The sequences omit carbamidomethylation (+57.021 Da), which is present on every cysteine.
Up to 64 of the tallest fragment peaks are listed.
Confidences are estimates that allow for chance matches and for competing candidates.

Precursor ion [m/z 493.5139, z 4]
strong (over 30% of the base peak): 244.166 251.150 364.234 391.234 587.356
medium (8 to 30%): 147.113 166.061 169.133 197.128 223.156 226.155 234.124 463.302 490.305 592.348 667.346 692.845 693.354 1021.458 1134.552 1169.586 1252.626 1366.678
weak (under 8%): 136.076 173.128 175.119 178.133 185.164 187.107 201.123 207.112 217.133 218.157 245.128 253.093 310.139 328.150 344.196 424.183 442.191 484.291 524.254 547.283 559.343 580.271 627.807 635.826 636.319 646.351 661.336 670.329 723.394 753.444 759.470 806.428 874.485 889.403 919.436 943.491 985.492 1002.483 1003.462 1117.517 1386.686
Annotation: y1 at 147.113; y2 at 244.166; y3 at 391.234; y4 at 490.305; y5 at 587.356; b2 at 251.150; b3 at 364.234; b4 at 463.302; b5 at 592.348; b10 at 1169.586; b11^2 at 635.826; b12^2 at 692.845; y2-H2O at 226.155; b11-H2O at 1252.626; b12-H2O at 1366.678; a2 at 223.156; int(PV-CO) at 169.133; int(PV) at 197.128; int(FP-CO) at 217.133; int(FP) at 245.128; int(DH) at 253.093; int(PET-H2O) at 310.139; int(PET) at 328.150; int(PVF) at 344.196; int(PETN) at 442.191
Top candidate: LHIVEVDHPETNPVFPK [0.99]
Mods: none
Chemical formula: C91H139N23O26
Monoisotopic mass: 1970.0262 Da
Precursor mass error: +0.2 ppm
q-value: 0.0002
Source protein: Clathrin heavy chain (SMACR_05963, A0A8S8ZQY1)
Organism: Sordaria macrospora
Order taken from the database: L1-H2, V6-E10

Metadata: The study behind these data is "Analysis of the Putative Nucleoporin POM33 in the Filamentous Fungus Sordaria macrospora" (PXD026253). The biological source of the sample is Sordaria macrospora. Recorded for this sample: material: mycelium; medium: biomalt maize medium (BMM), liquid; time: 3 days growth; extract: anti-TagRFP-T pulldown, in-gel tryptic digest. The proteins underwent trypsin digestion. Measurements were performed with Q Exactive HF as the instrument. Note that fragments of known charge are reported as if singly charged.